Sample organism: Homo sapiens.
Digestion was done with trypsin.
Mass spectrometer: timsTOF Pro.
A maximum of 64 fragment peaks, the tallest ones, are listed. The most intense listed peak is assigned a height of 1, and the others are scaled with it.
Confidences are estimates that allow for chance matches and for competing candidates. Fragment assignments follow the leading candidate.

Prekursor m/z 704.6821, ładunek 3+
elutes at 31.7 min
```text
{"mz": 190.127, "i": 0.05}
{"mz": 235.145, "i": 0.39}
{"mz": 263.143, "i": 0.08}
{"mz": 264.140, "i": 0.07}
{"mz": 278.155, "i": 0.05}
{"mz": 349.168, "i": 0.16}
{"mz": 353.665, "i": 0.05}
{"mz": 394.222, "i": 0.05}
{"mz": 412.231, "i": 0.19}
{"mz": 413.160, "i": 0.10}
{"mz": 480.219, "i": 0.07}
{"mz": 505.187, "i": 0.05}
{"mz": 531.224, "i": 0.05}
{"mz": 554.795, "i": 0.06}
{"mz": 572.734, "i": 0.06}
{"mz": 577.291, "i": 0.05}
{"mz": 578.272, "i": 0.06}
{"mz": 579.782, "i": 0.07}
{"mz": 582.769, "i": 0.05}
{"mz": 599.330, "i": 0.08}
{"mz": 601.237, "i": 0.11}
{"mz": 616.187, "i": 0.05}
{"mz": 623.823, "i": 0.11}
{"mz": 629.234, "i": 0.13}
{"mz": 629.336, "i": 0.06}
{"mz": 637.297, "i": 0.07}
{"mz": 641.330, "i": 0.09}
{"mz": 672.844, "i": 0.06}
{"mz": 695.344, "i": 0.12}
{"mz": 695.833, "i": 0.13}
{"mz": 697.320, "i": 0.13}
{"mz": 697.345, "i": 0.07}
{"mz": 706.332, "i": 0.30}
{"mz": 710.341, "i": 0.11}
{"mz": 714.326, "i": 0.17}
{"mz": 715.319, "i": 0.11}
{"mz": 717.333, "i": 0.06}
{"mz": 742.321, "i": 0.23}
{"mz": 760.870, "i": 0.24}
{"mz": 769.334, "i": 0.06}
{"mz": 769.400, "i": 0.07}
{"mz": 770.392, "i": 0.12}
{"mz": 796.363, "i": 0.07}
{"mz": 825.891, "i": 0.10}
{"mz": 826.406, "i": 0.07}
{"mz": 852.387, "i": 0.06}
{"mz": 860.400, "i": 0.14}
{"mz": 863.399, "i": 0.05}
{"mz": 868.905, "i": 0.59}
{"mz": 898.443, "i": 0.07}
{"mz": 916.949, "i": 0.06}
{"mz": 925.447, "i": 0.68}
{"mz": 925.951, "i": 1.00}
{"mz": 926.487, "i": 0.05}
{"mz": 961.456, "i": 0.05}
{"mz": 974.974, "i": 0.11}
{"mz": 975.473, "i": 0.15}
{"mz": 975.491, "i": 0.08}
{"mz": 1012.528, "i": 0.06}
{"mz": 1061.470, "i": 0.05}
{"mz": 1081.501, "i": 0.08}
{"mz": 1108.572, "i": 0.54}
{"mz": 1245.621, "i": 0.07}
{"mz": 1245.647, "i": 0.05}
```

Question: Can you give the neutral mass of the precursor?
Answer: First m/z − 1.00728, then × 3: 2111.024 Da.

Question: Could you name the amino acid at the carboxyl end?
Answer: Lysine, symbol K.

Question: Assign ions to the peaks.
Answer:
  925.95 y16(2+) iso1
  925.45 y16(2+)
  868.91 y15(2+)
  1108.57 y10
  235.15 a2
  760.87 y13(2+)
  412.23 y3
  975.47 y17(2+) iso1
  860.40 y15-NH3(2+)
  695.34 y6-NH3
  974.97 y17(2+)
  710.34 y12(2+)
  413.16 int(TC[Propionamide]H)
  263.14 b2
  769.40 y7
  1245.62 y11
  898.44 y8
  916.95 y16-NH3(2+)
  554.80 y10(2+)
  394.22 y3-H2O

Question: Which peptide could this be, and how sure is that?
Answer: {"YVISETC[Propionamide]HPLEGNSVHQK": "99%"}

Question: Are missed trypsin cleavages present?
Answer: Missed sites: 0.

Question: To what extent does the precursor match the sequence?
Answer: Calc. m/z 704.6775, error +6.6 ppm.

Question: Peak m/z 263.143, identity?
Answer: mz=263.143; ion=b2; description=the first 2 residues (YV), charge 1+

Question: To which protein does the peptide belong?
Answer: Isoform 3 of Microtubule-associated protein 4 (MAP4, P27816-3), residues 108 to 125.